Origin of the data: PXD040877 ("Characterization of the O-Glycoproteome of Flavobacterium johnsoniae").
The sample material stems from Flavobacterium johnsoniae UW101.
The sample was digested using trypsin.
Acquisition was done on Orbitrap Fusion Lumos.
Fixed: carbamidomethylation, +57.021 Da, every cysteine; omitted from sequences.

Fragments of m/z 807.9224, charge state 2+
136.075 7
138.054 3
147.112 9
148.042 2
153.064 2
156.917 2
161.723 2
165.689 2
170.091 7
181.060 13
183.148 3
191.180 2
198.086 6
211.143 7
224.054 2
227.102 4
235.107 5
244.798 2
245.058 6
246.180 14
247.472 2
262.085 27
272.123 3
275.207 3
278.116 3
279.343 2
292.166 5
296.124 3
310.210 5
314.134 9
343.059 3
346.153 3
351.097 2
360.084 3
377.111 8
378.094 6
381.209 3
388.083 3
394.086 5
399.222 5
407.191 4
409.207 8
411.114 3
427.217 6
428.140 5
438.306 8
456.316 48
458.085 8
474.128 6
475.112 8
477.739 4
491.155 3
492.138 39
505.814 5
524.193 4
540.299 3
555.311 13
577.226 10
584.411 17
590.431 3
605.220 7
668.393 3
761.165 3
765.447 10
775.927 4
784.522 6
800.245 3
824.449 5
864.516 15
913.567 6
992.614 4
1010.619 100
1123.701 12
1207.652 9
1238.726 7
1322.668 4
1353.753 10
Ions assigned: y1 at 147.112; y2 at 246.180; y4 at 456.316; y5 at 584.411; y7 at 784.522; y8 at 913.567; y9 at 1010.619; y9^2 at 505.814; y10 at 1123.701; y11 at 1238.726; y12 at 1353.753; b2 at 262.085; b3 at 377.111; b4 at 492.138; b5 at 605.220; y4-H2O at 438.306; y9-H2O at 992.614; b2-CH4SO at 198.086; b2-NH3 at 245.058; b3-NH3 at 360.084; b4-CH4SO at 428.140; b4-H2O at 474.128; b4-NH3 at 475.112; a5 at 577.226; internal-LP-CO at 183.148; internal-LP at 211.143; internal-PE at 227.102; internal-PES-H2O at 296.124; internal-PIV at 310.210; internal-PES at 314.134; internal-M(ox)N(deam)D at 378.094; internal-LPES at 427.217; internal-PESIK at 555.311
Proposed sequence: NM(ox)N(deam)DLPESIKPIVK (0.99)
Modified residues: oxidation on M2 and deamidation on N3 | Chemical formula: C70H119N17O24S | Calculated monoisotopic mass: 1613.8335 Da | Error: -2.0 ppm | Explained intensity: 69% | Bonds covered: 10 of 13 | From protein: ATP synthase subunit alpha (atpA, A5FL34) | Position in protein: 320-333 | Observed mass: 1613.830 Da | Residues the ladder does not order: N1-M2, S8-I9, P11-I12